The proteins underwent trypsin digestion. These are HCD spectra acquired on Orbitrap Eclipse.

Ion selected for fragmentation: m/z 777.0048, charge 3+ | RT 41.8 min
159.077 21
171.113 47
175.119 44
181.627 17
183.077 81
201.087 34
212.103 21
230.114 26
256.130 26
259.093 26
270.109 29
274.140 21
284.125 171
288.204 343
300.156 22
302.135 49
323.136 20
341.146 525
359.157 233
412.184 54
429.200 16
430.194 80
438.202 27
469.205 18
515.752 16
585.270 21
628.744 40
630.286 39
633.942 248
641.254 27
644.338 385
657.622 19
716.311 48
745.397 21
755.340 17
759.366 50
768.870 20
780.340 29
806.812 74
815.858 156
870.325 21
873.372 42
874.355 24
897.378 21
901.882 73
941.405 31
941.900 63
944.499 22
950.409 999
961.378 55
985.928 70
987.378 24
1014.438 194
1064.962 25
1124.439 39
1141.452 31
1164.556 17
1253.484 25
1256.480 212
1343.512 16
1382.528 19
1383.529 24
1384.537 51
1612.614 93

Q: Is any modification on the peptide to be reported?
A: Yes, the peptide bears acetylation on the N-terminus.

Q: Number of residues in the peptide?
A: A total of 23 residues.

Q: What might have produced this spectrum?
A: (+42.01)-SATGAPGDAQGDNDRDDPSGDLR
Probability correct: 99%

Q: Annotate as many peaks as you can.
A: 159.077 is internal TG, 175.119 is y1, 183.077 is b2-H2O, 201.087 is b2, 212.103 is internal ATG-H2O, 230.114 is internal ATG, 270.109 is internal PGD, 284.125 is b3-H2O, 288.204 is y2, 302.135 is b3, 341.146 is b4-H2O, 359.157 is b4, 412.184 is b5-H2O, 430.194 is b5, 469.205 is internal PGDAQ, 515.752 is y9 2+, 630.286 is y11 2+, 644.338 is y6, 716.311 is y13 2+, 759.366 is y7, 780.340 is y14 2+, 815.858 is y15 2+, 873.372 is y16 2+, 901.882 is y17 2+, 941.405 is y18-H2O 2+, 941.900 is y18-NH3 2+, 950.409 is y18 2+, 985.928 is y19 2+, 1014.438 is y20 2+, 1064.962 is y21 2+

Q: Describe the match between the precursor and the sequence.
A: m/z (calc) = 777.0023; error = +3.2 ppm.

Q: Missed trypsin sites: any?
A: The peptide has 1, after R15.

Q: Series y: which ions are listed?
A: y1, y2, y6, y7, y9, y11, y13, y14, y15, y16, y17, y18, y19, y20 and y21.

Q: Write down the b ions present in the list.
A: b2, b3, b4 and b5.